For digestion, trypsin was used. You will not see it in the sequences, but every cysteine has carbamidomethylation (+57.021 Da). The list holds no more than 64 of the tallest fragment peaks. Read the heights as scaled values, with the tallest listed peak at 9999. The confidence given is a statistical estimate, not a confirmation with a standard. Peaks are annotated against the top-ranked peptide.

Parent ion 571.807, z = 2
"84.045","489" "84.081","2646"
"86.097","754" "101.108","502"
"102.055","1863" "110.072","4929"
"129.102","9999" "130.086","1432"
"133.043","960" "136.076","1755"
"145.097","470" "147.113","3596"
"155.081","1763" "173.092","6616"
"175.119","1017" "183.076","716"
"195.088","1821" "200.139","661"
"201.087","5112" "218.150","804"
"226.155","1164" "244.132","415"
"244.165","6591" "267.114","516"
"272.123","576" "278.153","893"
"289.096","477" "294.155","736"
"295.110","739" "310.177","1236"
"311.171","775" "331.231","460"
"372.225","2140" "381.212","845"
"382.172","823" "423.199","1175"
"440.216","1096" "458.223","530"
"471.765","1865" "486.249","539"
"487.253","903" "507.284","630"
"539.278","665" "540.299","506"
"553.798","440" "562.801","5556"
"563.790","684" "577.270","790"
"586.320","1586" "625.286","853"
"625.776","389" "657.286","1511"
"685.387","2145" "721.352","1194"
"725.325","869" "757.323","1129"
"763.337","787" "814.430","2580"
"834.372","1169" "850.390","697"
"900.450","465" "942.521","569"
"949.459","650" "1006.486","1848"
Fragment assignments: no assignments
Peptide call: unidentified
Observed mass: 1141.599 Da